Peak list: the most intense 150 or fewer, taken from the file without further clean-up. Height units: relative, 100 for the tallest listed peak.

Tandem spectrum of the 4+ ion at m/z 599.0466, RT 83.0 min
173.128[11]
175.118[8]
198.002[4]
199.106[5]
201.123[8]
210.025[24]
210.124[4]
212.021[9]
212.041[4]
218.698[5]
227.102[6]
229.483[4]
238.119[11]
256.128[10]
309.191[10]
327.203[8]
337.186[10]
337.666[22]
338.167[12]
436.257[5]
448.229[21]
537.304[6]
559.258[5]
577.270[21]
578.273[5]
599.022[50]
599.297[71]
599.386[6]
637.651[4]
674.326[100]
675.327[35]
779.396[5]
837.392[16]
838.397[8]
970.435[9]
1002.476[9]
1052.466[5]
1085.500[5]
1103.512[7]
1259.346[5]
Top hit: GPTVVTPLHHTNSSQYPESWR - 0.90
PTMs: none
Molecular formula: C106H157N31O33
Calculated monoisotopic mass: 2392.1560 Da
Precursor mass error: +0.5 ppm
Explained intensity: 58%
Neutral mass: 2392.157 Da
Assignments:
674.326  y_5
675.327  y_5 13C
337.666  y_5(2+)
448.229  y_3
577.270  y_4
837.392  y_6
338.167  y_5(2+) 13C
238.119  b_3-H2O
173.128  internal TV-CO
256.128  b_3
337.186  b_4-H2O
175.118  y_1
838.397  y_6 13C
201.123  internal TV
537.304  b_6-H2O
227.102  internal PE
559.258  y_4-H2O
436.257  b_5-H2O
578.273  y_4 13C
199.106  internal PT
1052.466  y_8

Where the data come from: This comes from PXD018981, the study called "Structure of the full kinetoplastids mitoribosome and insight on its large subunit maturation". The study's record names Leishmania tarentolae and Trypanosoma cruzi cruzi. Digestion was done with trypsin. Data acquired on Q Exactive.